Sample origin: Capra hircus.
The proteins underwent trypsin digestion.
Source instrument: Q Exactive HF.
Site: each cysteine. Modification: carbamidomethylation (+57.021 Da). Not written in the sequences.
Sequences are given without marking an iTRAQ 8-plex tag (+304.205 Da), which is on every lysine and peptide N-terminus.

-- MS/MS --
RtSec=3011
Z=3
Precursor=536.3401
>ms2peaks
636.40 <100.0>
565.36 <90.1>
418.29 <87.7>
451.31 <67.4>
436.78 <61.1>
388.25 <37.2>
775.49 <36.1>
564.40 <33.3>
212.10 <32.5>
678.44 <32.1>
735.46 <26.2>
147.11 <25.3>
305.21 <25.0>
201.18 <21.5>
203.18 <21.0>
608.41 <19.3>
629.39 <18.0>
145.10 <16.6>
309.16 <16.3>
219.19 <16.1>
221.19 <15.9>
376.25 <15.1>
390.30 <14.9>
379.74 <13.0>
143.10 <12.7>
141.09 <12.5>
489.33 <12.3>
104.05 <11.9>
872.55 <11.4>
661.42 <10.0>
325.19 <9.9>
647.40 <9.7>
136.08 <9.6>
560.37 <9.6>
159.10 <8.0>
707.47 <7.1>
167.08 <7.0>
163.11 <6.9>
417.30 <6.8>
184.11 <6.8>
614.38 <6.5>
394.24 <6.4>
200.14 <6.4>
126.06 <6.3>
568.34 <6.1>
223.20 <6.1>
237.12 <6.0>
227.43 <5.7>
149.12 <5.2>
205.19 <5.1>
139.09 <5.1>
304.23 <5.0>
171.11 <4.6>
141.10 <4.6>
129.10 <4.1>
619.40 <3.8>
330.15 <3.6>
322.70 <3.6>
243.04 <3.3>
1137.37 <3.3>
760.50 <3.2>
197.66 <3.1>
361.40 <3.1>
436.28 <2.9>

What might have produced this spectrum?
LFAVPPNLK, 99%

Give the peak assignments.
184.11 internal-PN-CO, 212.10 internal-PN, 305.21 cleaved tag, 325.19 internal-PNL, 379.74 y4-NH3(2+), 388.25 y4(2+), 390.30 a1, 418.29 b1, 436.78 y5(2+), 451.31 y1, 564.40 y2, 565.36 b2, 608.41 a3, 636.40 b3, 661.42 y3-NH3, 678.44 y3, 707.47 a4, 735.46 b4, 775.49 y4, 872.55 y5

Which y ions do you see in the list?
y1, y2, y3, y4 and y5.

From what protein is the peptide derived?
Collagen alpha-2(VI) chain (COL6A2, A0A8C2NYL9), residues 195 to 203.